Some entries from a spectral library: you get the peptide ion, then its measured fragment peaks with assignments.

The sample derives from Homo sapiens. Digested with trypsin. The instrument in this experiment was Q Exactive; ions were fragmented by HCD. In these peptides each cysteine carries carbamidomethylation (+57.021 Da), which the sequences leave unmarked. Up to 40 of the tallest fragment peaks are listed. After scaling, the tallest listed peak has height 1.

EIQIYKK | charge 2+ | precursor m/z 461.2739
101.071 Th, 0.33 <imm Q>
102.055 Th, 0.09 <a1+>
129.066 Th, 0.19
129.102 Th, 0.83 <y1-H2O+>
130.086 Th, 0.18 <y1-NH3+>
136.076 Th, 0.12 <imm Y>
147.113 Th, 0.30 <y1+>
175.119 Th, 0.11
197.128 Th, 0.82
214.155 Th, 0.07 <internal IQ-CO>
215.139 Th, 1.00 <a2+>
224.140 Th, 0.05
225.123 Th, 0.24 <b2-H2O+>
242.150 Th, 0.16 <internal IQ>
243.133 Th, 0.07 <b2+>
257.197 Th, 0.10 <y2-H2O+>
258.181 Th, 0.04 <y2-NH3+>
275.208 Th, 0.35 <y2+>
292.165 Th, 0.39 <internal YK>
331.205 Th, 0.16
331.696 Th, 0.24 <y5-NH3++>
340.210 Th, 0.05 <y5++>
346.227 Th, 0.09
353.182 Th, 0.67 <b3-H2O+>
371.192 Th, 0.10 <b3+>
387.202 Th, 0.04
396.753 Th, 0.07 <y6++>
405.213 Th, 0.05 <internal QIY>
428.741 Th, 0.06
438.271 Th, 0.59 <y3+>
443.755 Th, 0.05
452.268 Th, 0.47 <precursor-H2O++>
466.266 Th, 0.07 <b4-H2O+>
515.296 Th, 0.05
551.355 Th, 0.41 <y4+>
661.402 Th, 0.17
662.386 Th, 0.44 <y5-NH3+>
679.412 Th, 0.52 <y5+>
775.432 Th, 0.07 <b6+>
792.495 Th, 0.04 <y6+>
Probability: 99%

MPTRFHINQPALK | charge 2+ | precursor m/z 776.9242
110.071 Th, 0.15 <imm H>
120.081 Th, 0.24 <imm F>
129.102 Th, 0.47 <y1-H2O+>
130.086 Th, 0.12 <y1-NH3+>
147.113 Th, 0.20 <y1+>
169.097 Th, 0.18 <internal PA>
175.119 Th, 0.13
212.066 Th, 0.13
229.093 Th, 0.21
233.165 Th, 0.12
260.197 Th, 0.25 <y2+>
282.181 Th, 0.17 <internal PAL>
303.878 Th, 0.13
428.287 Th, 0.65 <y4+>
499.257 Th, 0.13 <b8++>
549.287 Th, 0.17
563.284 Th, 1.00 <b9++>
583.334 Th, 0.11
611.811 Th, 0.23 <b10++>
633.328 Th, 0.13
638.817 Th, 0.16 <b11-NH3++>
647.328 Th, 0.63 <b11++>
655.362 Th, 0.19
655.692 Th, 0.14
670.389 Th, 0.12 <y6+>
703.870 Th, 0.18 <b12++>
768.410 Th, 0.38 <precursor-NH3++>
770.376 Th, 0.17 <b6+>
788.412 Th, 0.13
852.459 Th, 0.12
852.956 Th, 0.15
855.464 Th, 0.16 <a7+>
883.459 Th, 0.28 <b7+>
997.500 Th, 0.24 <b8+>
1097.564 Th, 0.29 <a9+>
1113.443 Th, 0.17
1125.560 Th, 0.70 <b9+>
1177.447 Th, 0.19
1260.505 Th, 0.12
1293.651 Th, 0.16 <b11+>
Probability: 99%